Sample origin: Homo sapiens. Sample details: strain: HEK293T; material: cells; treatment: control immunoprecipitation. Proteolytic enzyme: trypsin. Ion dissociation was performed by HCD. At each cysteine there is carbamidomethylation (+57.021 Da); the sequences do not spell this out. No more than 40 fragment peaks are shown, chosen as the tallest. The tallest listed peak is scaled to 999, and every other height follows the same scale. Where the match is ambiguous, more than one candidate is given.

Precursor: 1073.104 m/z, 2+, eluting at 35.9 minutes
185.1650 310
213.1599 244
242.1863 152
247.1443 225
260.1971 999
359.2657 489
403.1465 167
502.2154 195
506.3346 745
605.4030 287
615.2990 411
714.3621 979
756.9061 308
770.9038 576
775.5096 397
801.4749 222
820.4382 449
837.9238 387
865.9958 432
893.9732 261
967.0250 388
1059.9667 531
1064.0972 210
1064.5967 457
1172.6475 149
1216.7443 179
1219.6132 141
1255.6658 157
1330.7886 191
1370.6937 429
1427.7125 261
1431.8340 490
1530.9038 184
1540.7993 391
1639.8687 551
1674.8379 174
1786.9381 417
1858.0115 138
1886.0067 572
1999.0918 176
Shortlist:
- LVSDEAVTNGLRDGIVFVLK (confidence 0.99)
Modified residues: none
Chemical formula: C96H161N25O30
Protein's organism: Homo sapiens
Neutral mass: 2144.193 Da
Residues whose order the peaks leave open: L1-V2, S3-D4, G10-R12
Peak identities: 260.1971 y2 | 359.2657 y3 | 506.3346 y4 | 605.4030 y5 | 775.5096 y7 | 1216.7443 y11 | 1330.7886 y12 | 1431.8340 y13 | 1530.9038 y14 | 801.4749 y15²⁺ | 865.9958 y16²⁺ | 967.0250 y18²⁺ | 213.1599 b2 | 615.2990 b6 | 714.3621 b7 | 1255.6658 b12 | 1370.6937 b13 | 1427.7125 b14 | 1540.7993 b15 | 770.9038 b15²⁺ | 1639.8687 b16 | 820.4382 b16²⁺ | 1786.9381 b17 | 893.9732 b17²⁺ | 1886.0067 b18 | 1999.0918 b19 | 242.1863 y2-H2O | 185.1650 a2 | 1858.0115 a18 | 1064.0972 precursor-H2O²⁺ | 1064.5967 precursor-NH3²⁺ | 247.1443 internal-VF | 403.1465 internal-SDEA